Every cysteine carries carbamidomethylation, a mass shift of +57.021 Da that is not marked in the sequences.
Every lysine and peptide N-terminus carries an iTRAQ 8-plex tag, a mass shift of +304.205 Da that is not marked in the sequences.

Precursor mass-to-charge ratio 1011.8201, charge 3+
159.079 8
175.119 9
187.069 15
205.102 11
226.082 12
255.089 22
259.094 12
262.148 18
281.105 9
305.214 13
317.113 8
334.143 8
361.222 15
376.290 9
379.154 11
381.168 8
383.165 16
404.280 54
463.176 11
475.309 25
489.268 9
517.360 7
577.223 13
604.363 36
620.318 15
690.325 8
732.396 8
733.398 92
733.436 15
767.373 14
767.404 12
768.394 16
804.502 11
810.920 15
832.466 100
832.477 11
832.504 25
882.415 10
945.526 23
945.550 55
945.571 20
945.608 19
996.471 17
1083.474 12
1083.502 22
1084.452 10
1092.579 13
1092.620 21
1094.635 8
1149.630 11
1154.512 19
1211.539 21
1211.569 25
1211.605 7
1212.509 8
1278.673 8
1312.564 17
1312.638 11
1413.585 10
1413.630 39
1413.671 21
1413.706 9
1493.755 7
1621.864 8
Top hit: VAEEVIFGEENVTTGASNDFMQVSR
Confidence: 99%
Next best: none found
Formula: C123[13C]7H205N34[15N]O46S; Error: -10.5 ppm; Explained intensity: 62%; Cleavages seen: 22 of 24; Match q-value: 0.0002; Precursor neutral mass: 3032.438 Da; Stretches of unproven order: E10-V12
What each peak is:
159.079 8 int(TG)
175.119 9 y1
187.069 15 int(GE)
205.102 11 none
226.082 12 none
255.089 22 none
259.094 12 int(EE)
262.148 18 y2
281.105 9 none
305.214 13 tag ion
317.113 8 int(SND)
334.143 8 int(FGE)
361.222 15 y3
376.290 9 a1
379.154 11 none
381.168 8 none
383.165 16 none
404.280 54 b1
463.176 11 int(FGEE)
475.309 25 b2
489.268 9 y4
517.360 7 none
577.223 13 none
604.363 36 b3
620.318 15 y5
690.325 8 none
732.396 8 none
733.398 92 b4
733.436 15 none
767.373 14 y6
767.404 12 none
768.394 16 none
804.502 11 none
810.920 15 none
832.466 100 b5
832.477 11 none
832.504 25 none
882.415 10 y7
945.526 23 none
945.550 55 b6
945.571 20 none
945.608 19 none
996.471 17 y8
1083.474 12 none
1083.502 22 y9
1084.452 10 none
1092.579 13 none
1092.620 21 b7
1094.635 8 none
1149.630 11 b8
1154.512 19 y10
1211.539 21 y11
1211.569 25 none
1211.605 7 none
1212.509 8 none
1278.673 8 b9
1312.564 17 y12
1312.638 11 none
1413.585 10 none
1413.630 39 y13
1413.671 21 none
1413.706 9 none
1493.755 7 none
1621.864 8 none

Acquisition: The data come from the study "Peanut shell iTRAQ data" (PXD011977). Material from Arachis hypogaea was analysed. Proteins were cut into peptides with trypsin. Measured on TripleTOF 5600.